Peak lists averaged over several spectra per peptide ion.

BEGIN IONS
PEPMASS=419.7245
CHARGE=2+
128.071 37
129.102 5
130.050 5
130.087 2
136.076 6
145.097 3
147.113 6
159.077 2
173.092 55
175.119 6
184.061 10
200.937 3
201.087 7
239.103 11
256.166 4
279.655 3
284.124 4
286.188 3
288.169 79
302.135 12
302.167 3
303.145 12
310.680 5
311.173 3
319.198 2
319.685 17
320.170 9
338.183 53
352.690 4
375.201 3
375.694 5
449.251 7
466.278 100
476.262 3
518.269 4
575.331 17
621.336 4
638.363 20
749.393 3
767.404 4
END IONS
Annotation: y1 = 175.119, y2 = 338.183, y7 = 767.404, b2 = 173.092, y2-H2O = 320.170, y7-H2O = 749.393, y7-H2O^2 = 375.201, y7-NH3^2 = 375.694, b4-H2O = 311.173, a2 = 145.097, immonium Y = 136.076
Best candidate: ATGVATYR
Certainty: 80%
Also possible: ASGLATYR - 15%
Another sequence also explains some of the peaks.

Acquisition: Taxon: Escherichia coli. Which fragmentation method? HCD.